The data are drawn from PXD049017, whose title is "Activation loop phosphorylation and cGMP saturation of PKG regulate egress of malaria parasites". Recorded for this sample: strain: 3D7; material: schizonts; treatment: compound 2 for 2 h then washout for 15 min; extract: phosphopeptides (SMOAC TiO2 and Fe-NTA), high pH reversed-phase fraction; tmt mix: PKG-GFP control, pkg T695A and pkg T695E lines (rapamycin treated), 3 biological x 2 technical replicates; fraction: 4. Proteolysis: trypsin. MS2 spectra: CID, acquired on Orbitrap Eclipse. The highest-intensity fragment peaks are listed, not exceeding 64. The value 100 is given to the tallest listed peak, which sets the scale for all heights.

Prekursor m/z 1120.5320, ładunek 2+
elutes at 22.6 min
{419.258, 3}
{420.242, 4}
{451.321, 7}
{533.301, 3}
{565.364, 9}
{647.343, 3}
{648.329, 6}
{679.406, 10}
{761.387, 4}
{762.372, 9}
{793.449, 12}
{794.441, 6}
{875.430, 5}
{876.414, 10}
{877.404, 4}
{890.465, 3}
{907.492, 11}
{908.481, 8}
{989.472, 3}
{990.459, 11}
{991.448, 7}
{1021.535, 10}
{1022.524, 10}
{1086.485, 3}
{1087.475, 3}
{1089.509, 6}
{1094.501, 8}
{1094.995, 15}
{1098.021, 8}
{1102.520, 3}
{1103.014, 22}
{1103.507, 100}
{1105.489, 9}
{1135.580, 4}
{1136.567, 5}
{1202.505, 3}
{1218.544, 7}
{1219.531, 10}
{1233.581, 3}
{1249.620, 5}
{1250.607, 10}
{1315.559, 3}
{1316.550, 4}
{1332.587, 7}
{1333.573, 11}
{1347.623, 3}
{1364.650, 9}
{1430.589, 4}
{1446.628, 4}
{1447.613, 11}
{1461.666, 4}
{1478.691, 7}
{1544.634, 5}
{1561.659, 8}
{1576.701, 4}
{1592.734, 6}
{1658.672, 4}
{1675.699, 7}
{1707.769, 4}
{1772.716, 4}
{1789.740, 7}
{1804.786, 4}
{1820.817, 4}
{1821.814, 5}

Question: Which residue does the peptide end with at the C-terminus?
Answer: Lysine (K)

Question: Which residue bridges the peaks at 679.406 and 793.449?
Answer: Peak-to-peak difference 114.043; matches asparagine (N), residue mass 114.043.

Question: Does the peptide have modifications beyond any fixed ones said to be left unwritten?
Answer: Yes, the peptide carries a TMTpro tag on the N-terminus, carbamidomethylation on C5 and a TMTpro tag on K14.

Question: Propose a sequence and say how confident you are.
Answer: (tmtpro)-SSSTC(cam)YDNNNNNNK(tmtpro)
Confidence: 99%

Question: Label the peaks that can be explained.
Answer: 451.321: y1, 565.364: y2, 679.406: y3, 793.449: y4, 890.465: y5-NH3, 907.492: y5, 990.459: b6, 1021.535: y6, 1087.475: b7-H2O, 1105.489: b7, 1135.580: y7, 1202.505: b8-NH3, 1219.531: b8, 1233.581: y8-NH3, 1250.607: y8, 1315.559: b9-H2O, 1316.550: b9-NH3, 1333.573: b9, 1430.589: b10-NH3, 1447.613: b10, 1544.634: b11-NH3, 1561.659: b11, 1658.672: b12-NH3, 1675.699: b12, 1772.716: b13-NH3, 1789.740: b13

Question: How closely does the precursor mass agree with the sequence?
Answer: That is an error of +3.3 ppm, since the calculated m/z is 1120.5283.

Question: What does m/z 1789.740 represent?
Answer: m/z 1789.740, ion b13, the first 13 residues (SSSTCYDNNNNNN), charge 1+.